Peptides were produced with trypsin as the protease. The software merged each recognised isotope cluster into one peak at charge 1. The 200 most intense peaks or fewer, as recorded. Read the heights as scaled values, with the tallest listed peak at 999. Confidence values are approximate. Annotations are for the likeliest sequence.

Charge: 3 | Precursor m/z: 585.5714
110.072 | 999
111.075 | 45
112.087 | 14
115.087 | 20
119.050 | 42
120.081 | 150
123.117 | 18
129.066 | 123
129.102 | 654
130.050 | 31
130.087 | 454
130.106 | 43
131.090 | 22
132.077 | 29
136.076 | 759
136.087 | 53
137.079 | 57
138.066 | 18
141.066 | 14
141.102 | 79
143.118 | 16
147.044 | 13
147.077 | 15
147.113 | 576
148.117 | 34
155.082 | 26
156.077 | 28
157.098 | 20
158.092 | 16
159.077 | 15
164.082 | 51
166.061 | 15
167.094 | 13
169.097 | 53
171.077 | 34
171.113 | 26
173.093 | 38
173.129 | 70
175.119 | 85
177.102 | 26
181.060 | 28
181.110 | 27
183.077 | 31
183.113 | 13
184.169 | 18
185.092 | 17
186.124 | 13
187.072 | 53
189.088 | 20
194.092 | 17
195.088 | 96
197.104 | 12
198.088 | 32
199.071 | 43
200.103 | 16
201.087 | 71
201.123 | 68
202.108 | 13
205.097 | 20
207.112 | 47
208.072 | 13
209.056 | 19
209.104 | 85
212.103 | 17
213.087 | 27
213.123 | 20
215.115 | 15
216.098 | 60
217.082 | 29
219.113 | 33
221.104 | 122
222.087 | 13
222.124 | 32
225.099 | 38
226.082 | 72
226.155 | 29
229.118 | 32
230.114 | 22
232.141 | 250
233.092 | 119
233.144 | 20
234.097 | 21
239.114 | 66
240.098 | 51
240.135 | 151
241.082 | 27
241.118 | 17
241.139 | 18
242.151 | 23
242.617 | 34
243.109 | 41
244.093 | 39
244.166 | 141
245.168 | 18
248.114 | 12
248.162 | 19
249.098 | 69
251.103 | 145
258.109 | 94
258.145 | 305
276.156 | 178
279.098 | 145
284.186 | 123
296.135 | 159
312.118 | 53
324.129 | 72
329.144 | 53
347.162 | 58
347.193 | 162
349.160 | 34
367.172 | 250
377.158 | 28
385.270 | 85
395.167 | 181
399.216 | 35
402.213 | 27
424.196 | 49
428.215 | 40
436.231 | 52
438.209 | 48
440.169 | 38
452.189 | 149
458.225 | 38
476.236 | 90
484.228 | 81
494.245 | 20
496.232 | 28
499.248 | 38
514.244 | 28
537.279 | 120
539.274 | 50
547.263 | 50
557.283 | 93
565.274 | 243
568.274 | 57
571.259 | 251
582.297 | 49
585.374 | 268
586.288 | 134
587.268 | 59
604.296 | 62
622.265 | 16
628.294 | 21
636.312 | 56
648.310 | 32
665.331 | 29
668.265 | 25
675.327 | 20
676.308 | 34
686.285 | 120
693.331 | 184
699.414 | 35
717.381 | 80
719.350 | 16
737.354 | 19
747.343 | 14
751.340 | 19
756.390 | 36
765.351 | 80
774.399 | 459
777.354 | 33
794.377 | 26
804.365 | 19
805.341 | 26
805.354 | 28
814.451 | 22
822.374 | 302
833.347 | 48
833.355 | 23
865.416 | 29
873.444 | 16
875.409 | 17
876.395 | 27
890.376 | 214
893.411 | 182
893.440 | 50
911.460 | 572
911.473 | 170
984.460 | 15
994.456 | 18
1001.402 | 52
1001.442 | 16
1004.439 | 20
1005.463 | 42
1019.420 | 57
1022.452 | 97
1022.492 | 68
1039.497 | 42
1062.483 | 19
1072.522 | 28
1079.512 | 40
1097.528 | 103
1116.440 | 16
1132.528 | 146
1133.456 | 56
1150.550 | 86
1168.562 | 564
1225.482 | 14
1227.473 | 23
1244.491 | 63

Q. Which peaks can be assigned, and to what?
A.
immonium H	110.072
immonium H isotope	111.075
immonium R-NH3	112.087
immonium F	120.081
immonium Y	136.076
immonium Y isotope	137.079
y1-NH3	158.092
y1	175.119
y2-NH3	215.115
y2	232.141
y2 isotope	233.144
y4 2+	242.617
a2	251.103
b2	279.098
y4	484.228
y5	571.259
y11-H2O 2+	622.265
y6	686.285
y7	833.347
y8	890.376
y9-H2O	1001.402
y9	1019.420
y10-NH3	1116.440
y10	1133.456
y11-NH3	1244.491

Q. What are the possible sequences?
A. YDTNQNEGFDSHDGR
How sure: 0.99
Other contenders: none close

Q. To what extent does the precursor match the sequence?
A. Expected m/z 585.5715; deviation -0.3 ppm.